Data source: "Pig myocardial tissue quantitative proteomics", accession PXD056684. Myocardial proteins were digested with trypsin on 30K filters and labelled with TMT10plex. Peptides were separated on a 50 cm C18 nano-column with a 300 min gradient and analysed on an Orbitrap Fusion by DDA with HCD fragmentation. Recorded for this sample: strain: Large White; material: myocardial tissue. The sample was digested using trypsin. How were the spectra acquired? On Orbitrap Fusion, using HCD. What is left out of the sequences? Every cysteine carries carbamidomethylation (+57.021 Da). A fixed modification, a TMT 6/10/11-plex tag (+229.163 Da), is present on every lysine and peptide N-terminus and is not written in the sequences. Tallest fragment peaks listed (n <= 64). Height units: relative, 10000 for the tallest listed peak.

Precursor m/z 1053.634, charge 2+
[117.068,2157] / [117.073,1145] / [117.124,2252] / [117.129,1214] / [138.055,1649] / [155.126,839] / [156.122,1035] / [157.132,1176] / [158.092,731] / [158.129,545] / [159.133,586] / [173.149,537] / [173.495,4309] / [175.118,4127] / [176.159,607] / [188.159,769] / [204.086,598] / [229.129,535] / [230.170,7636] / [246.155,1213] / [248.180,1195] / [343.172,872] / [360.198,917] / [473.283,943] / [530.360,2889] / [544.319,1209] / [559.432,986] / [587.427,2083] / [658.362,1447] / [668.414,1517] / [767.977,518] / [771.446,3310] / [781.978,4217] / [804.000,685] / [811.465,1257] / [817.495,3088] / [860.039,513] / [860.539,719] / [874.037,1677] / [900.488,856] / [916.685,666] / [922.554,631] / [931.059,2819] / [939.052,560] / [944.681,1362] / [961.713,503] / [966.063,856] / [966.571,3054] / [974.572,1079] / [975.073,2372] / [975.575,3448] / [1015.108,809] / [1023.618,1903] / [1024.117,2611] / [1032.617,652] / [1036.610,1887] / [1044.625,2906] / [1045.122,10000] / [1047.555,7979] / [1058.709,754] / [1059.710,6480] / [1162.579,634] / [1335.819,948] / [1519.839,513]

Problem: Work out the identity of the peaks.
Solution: 175.118 = y1 +R; 246.155 = y2 +A; 360.198 = y3 +N; 473.283 = y4 +L; 544.319 = y5 +A; 658.362 = y6 +N; 771.446 = y7 +L; 900.488 = y8 +E; 1047.555 = y9 +F; 1162.579 = y10 +D; 1519.839 = y11 +K; 587.427 = b1 +K; 944.681 = b2 +K; 1059.710 = b3 +D; 1335.819 = b5 +FE; 781.978 = b7++ +LN; 817.495 = b8++ +A; 874.037 = b9++ +L; 931.059 = b10++ +N; 966.571 = b11++ +A; 158.092 = y1-NH3; 229.129 = y2-NH3; 343.172 = y3-NH3; 922.554 = b10-NH3++; 559.432 = a1; 916.685 = a2; 1044.625 = precursor-H2O++; 1045.122 = precursor-NH3++; 230.170 = intact tag

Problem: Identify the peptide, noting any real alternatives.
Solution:
1. KKDFELNALNAR [0.99]

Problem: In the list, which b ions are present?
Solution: b1, b2, b3, b5, b7, b8, b9, b10 and b11.

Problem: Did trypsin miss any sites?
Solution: The number of missed sites is 2: after K1 and K2.

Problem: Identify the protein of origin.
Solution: Myosin-7 (MYH7, P79293), residues 1082 to 1093; it is shared, with other genes numbering 16.